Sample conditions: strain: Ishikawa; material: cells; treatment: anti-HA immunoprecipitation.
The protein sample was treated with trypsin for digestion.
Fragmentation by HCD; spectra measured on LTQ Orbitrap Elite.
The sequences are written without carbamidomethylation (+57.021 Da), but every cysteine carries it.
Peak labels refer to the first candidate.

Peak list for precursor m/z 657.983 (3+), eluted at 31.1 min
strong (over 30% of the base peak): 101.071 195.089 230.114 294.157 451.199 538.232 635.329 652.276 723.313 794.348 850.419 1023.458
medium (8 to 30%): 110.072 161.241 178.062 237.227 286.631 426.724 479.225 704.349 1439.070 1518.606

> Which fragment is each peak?
101.071  Q immonium
110.072  H immonium
195.089  b2
230.114  TQ internal
294.157  b3
451.199  y4
538.232  y5
635.329  b7
652.276  y6
704.349  b8-H2O
723.313  y7
794.348  y8
850.419  b9
1023.458  y10

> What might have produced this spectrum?
GHVLGNGSQVTQAANSGCSK
Match confidence: almost certain, 99%

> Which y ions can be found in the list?
y4, y5, y6, y7, y8 and y10.